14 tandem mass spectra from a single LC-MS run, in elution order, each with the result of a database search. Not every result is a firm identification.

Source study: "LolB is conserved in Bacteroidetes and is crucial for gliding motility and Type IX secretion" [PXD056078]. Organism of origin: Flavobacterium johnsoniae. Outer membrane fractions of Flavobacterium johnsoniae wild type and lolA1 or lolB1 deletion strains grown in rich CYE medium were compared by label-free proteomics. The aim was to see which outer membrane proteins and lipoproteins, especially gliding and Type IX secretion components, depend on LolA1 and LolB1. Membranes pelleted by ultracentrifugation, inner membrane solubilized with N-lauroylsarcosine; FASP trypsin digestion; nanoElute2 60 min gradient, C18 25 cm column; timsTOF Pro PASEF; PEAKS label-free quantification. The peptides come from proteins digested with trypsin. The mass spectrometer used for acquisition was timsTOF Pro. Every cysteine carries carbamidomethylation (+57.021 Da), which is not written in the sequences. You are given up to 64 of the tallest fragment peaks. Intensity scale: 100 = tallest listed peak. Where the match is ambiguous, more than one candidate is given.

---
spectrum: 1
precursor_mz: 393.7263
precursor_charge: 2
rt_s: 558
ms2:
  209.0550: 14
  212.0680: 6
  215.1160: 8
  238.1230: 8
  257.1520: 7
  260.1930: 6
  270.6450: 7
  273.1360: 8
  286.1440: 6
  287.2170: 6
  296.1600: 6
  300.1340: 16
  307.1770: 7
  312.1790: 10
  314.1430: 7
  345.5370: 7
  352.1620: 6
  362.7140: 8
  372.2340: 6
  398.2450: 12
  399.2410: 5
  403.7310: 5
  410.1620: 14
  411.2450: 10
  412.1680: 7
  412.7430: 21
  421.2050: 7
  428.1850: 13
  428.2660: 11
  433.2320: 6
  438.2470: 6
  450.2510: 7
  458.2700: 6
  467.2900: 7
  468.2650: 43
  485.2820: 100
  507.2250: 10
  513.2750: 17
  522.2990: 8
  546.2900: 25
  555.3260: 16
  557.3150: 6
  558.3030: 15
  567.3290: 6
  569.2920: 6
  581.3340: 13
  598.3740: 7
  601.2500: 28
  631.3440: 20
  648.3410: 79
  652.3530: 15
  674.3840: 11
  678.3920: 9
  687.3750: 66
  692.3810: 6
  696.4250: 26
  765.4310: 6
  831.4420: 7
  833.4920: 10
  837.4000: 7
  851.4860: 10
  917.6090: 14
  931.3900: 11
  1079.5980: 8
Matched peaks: no assignments
Interpretation: not identified

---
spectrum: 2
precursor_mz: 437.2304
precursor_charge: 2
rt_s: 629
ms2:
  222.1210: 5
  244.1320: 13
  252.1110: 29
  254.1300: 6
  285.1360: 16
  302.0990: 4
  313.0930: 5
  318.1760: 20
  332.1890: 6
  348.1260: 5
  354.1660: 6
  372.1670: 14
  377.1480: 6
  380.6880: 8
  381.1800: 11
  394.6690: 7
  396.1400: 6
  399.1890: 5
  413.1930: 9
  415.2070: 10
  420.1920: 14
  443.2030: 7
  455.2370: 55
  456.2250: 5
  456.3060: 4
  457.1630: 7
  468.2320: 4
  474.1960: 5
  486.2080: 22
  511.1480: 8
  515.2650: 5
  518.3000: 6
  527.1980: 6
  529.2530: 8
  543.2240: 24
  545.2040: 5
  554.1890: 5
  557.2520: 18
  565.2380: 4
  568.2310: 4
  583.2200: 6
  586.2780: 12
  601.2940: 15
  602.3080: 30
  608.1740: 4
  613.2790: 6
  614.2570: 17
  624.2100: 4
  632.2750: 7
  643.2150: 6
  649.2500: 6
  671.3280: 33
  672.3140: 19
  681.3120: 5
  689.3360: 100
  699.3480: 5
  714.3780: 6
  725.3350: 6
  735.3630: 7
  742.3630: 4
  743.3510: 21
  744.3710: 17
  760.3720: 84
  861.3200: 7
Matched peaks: 252.1110 HN internal; 285.1360 FH internal; 318.1760 y3; 372.1670 SFH internal; 380.6880 y7²⁺; 443.2030 ASFH internal; 455.2370 y4; 486.2080 SFHN internal; 602.3080 y5; 671.3280 y6-H2O; 672.3140 y6-NH3; 689.3360 y6; 742.3630 y7-H2O; 743.3510 y7-NH3; 760.3720 y7
Interpretation: LASFHNGK - probable
PTMs: none; Stretches of unproven order: N6-K8

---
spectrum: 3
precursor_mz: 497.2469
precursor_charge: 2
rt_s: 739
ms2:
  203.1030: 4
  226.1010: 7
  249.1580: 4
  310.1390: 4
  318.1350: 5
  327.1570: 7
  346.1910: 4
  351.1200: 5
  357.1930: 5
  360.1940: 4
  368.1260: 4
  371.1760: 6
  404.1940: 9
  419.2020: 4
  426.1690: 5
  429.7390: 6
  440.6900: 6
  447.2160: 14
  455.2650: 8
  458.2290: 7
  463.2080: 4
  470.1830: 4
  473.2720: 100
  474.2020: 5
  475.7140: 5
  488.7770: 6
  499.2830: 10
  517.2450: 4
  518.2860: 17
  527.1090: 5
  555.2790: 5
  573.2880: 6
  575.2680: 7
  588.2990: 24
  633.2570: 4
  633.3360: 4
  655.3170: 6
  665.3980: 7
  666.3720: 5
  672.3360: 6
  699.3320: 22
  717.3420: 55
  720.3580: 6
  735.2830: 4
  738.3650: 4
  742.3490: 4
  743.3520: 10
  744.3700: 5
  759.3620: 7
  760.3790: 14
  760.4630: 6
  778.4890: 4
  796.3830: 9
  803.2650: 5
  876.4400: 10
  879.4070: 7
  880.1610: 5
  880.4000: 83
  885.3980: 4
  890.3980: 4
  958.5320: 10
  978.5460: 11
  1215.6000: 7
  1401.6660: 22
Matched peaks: 249.1580 a2; 455.2650 y4-H2O; 473.2720 y4; 588.2990 y5; 699.3320 y6-H2O; 717.3420 y6; 880.4000 y7
Interpretation: IYEDPQTK - probable
PTMs: none; From protein: ABC-type Fe3+/spermidine/putrescine transport systems, ATPase components (SAMN05444388_103240, A0A1M7DJL4); Stretches of unproven order: P5-K8

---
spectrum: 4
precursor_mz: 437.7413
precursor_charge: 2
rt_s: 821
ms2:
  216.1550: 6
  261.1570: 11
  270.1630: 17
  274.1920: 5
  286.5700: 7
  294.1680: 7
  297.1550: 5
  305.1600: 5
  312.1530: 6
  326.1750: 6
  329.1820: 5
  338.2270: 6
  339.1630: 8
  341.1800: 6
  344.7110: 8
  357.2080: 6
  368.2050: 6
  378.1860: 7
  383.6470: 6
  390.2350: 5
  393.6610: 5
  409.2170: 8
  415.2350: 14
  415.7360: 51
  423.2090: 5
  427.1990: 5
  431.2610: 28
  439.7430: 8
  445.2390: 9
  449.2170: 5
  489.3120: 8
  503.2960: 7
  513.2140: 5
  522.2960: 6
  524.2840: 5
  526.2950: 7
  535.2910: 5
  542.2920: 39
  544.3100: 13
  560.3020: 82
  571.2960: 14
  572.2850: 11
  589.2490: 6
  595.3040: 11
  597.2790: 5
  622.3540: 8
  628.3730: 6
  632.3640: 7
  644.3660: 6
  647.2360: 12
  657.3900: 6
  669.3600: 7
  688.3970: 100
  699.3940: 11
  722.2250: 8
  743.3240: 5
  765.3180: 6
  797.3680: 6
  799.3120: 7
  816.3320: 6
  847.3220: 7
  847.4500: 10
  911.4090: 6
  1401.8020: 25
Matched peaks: 261.1570 y3; 357.2080 y4-NH3; 427.1990 b3-NH3; 431.2610 y5; 542.2920 y6-H2O; 560.3020 y6; 688.3970 y7
Interpretation: WKEGLGGK - likely

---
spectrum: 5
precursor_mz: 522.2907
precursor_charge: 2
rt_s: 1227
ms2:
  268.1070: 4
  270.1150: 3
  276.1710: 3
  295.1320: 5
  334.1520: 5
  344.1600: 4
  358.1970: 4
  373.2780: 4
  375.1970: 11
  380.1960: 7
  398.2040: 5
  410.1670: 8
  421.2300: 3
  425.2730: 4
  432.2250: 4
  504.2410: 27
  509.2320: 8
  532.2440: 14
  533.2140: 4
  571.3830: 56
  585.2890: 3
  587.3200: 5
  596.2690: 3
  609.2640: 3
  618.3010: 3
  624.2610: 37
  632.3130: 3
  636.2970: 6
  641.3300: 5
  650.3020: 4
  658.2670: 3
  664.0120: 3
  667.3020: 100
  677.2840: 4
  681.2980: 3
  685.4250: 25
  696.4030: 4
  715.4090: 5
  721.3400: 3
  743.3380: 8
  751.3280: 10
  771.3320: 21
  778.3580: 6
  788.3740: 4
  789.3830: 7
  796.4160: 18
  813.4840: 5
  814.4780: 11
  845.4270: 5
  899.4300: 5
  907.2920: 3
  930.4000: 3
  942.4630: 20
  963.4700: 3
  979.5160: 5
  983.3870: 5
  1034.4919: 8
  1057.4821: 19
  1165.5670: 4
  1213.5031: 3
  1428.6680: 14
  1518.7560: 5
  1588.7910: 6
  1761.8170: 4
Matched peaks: 373.2780 y3; 571.3830 y5; 685.4250 y6; 813.4840 y7
Interpretation: ETQNPTILK - likely
Looks chimeric with: HEIEDFKYEAER [z=3] - 375.1970 y3; 380.1960 b3; 504.2410 y4; 509.2320 b4; 624.2610 b5; 667.3020 y5; 771.3320 b6; 899.4300 b7; 942.4630 y7; 1428.6680 y11

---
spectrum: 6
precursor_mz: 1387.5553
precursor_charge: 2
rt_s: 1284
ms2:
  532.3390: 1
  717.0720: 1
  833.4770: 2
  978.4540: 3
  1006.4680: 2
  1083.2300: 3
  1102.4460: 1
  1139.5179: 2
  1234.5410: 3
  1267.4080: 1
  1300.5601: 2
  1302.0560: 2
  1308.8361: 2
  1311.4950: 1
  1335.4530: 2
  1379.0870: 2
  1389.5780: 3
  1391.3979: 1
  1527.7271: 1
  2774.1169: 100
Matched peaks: no assignments
Interpretation: none found

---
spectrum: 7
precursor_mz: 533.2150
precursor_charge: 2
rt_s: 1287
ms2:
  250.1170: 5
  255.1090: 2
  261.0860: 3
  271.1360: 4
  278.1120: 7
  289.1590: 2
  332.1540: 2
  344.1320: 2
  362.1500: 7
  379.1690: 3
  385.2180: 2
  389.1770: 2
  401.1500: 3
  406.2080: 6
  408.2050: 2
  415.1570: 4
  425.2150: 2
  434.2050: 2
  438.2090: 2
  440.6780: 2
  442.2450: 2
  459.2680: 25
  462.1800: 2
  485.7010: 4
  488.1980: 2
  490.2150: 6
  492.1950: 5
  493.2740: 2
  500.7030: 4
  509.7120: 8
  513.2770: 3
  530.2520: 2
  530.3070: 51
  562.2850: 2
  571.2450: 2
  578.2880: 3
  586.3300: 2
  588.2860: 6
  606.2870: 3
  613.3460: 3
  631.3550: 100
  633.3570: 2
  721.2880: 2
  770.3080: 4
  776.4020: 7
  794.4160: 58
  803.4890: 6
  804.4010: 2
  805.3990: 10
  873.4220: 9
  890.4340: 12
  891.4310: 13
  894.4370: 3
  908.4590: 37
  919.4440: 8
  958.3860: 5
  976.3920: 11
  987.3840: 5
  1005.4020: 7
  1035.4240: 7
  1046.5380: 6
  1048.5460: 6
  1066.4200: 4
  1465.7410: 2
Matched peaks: no assignments
Interpretation: unidentified
Some peaks fit a peptide that may have been co-isolated: GVNYTAGLNR [z=2] - 434.2050 b4; 459.2680 y4; 530.3070 y5; 606.2870 b6; 631.3550 y6; 794.4160 y7; 890.4340 b9; 908.4590 y8

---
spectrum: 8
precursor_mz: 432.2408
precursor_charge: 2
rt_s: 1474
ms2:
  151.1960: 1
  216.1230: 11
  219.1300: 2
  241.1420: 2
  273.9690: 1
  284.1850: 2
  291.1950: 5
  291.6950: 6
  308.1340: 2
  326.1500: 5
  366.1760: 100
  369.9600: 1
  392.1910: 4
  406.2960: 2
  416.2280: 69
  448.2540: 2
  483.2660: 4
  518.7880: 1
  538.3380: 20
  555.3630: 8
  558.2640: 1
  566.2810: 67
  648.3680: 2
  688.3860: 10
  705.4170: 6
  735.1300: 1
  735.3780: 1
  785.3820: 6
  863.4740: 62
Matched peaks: no assignments
Interpretation: not identified

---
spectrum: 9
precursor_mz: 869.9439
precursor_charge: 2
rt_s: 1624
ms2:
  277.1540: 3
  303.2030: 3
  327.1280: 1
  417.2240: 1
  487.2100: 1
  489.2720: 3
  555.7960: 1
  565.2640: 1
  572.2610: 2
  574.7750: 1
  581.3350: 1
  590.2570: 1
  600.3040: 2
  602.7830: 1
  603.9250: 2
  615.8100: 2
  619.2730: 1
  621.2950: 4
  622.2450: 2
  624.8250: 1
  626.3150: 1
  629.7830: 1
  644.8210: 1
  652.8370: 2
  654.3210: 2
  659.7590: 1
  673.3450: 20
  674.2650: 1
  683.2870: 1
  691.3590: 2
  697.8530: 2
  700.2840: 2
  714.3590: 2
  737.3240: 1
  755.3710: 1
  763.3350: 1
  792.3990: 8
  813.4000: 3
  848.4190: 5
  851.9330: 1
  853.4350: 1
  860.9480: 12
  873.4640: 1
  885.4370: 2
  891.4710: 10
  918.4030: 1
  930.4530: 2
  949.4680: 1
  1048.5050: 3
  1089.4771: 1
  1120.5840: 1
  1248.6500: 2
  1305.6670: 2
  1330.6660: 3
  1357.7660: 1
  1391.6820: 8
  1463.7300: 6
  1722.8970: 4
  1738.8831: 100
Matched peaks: 848.4190 b8; 860.9480 parent-H2O²⁺; 873.4640 y9-H2O; 891.4710 y9; 949.4680 b9; 1391.6820 y14; 1738.8831 parent
Interpretation: AYIENSGITATVGESVK - possible

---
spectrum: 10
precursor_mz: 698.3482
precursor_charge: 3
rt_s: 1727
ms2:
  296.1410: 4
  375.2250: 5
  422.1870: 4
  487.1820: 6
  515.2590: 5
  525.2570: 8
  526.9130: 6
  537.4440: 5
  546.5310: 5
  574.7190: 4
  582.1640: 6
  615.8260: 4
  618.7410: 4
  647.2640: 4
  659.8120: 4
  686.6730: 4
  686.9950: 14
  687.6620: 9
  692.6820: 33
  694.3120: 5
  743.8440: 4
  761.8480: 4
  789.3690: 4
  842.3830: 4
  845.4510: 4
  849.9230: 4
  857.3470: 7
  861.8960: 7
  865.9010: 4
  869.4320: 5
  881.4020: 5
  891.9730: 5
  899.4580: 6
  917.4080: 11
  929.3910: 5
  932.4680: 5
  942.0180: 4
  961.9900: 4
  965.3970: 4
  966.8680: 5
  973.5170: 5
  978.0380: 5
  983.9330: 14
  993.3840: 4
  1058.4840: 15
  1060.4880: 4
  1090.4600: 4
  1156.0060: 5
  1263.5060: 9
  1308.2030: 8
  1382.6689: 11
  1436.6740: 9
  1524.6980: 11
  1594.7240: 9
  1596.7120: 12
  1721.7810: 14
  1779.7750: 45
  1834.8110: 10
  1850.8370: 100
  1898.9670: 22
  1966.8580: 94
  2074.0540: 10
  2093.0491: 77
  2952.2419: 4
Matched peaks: 375.2250 y3; 692.6820 parent-NH3³⁺; 849.9230 y15²⁺; 899.4580 y16²⁺; 1382.6689 b13-H2O; 1898.9670 y17; 2093.0491 parent
Interpretation: GHTVTIKDTQGDFNGFVEK - possible

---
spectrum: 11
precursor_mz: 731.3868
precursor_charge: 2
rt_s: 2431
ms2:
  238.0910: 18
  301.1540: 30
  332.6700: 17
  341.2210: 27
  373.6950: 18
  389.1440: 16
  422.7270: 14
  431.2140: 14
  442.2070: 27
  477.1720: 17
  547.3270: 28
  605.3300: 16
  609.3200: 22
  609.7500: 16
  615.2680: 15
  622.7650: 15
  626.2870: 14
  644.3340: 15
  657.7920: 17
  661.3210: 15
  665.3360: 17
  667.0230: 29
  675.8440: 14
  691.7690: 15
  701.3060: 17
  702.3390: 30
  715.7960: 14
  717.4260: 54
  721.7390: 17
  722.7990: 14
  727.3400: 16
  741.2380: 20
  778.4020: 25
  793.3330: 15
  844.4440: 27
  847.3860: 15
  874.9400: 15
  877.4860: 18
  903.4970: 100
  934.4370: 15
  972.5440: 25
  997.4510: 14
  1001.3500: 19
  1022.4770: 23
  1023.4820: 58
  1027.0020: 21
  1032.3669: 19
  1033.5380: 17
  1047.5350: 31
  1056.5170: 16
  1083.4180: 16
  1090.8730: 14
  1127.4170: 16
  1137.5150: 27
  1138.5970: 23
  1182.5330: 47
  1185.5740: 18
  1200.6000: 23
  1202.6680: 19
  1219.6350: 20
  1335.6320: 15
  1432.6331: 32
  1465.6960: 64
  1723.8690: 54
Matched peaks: no assignments
Interpretation: no peptide assigned

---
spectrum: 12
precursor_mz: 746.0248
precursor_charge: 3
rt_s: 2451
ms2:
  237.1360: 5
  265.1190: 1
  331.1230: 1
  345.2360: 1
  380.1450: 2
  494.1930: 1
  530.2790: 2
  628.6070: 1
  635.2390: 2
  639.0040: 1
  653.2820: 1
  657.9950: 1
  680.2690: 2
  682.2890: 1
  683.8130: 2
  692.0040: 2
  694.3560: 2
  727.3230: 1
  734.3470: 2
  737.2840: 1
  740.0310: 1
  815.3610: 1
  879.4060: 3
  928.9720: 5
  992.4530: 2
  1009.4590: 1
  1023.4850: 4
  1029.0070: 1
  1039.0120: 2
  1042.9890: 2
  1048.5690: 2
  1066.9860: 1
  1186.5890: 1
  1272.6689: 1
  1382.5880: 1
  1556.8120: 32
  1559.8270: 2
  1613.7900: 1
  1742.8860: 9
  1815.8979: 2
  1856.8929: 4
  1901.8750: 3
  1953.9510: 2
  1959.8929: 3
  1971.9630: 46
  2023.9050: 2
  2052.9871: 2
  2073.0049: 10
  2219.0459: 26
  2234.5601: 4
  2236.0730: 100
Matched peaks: no assignments
Interpretation: not identified

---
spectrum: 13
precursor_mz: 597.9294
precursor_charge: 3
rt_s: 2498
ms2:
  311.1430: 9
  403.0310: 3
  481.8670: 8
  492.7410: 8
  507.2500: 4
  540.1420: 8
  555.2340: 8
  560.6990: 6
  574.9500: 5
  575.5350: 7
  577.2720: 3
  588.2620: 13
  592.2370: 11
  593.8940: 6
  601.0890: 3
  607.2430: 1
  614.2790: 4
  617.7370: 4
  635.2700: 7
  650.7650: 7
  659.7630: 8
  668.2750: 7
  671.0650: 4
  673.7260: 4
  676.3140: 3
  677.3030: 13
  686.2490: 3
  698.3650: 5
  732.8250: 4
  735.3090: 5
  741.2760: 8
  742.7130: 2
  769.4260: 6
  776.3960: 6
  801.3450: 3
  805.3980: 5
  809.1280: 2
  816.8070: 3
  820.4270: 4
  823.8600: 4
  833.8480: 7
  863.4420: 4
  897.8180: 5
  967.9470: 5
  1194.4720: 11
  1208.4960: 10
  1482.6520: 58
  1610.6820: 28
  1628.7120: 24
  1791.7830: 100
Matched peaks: no assignments
Interpretation: no reliable match

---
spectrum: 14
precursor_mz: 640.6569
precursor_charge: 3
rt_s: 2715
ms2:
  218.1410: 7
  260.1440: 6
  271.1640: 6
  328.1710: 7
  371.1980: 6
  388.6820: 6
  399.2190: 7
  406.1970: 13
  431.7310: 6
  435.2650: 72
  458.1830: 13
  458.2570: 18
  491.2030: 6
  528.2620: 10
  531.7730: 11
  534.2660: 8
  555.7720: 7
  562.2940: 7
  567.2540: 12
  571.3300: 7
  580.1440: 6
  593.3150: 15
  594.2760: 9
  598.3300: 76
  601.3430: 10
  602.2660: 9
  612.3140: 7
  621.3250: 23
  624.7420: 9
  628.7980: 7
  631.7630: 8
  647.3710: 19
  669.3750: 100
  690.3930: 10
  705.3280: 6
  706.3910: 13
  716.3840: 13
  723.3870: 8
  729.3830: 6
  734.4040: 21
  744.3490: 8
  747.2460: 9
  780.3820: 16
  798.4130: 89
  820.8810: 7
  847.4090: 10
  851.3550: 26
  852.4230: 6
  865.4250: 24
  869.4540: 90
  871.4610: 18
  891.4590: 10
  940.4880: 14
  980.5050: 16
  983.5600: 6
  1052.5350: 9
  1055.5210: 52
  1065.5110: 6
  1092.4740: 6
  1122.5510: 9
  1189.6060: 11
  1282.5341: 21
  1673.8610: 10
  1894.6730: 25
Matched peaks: no assignments
Interpretation: no reliable match